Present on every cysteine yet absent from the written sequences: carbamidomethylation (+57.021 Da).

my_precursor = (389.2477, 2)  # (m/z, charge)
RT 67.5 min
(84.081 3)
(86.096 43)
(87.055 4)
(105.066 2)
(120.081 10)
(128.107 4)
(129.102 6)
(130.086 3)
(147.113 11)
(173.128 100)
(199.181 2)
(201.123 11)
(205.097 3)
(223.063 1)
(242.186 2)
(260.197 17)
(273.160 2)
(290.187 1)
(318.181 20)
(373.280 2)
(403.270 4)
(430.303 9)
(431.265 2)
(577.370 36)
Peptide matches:
- SIFGIIK (likely, 70%)
- SIFGILK (unlikely, 30%)
Measured neutral mass: 776.481 Da
Peak labels under the best match: imm K-NH3 (84.08), imm L/I (86.10), imm F (120.08), y1-H2O (129.10), y1-NH3 (130.09), y1 (147.11), a2 (173.13), b2 (201.12), int(FG) (205.10), y2-H2O (242.19), y2 (260.20), int(IFG) (318.18), y3 (373.28), y4 (430.30), int(IFGI) (431.27), y5 (577.37)

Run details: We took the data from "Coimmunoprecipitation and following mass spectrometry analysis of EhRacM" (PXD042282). The sample derives from Entamoeba histolytica HM-1:IMSS. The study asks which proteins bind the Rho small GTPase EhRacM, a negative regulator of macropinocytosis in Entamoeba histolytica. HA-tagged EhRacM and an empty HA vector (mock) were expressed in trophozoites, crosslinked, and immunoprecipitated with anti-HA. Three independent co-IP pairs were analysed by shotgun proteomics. The protein sample was treated with trypsin for digestion. Instrument used: Orbitrap Fusion Lumos.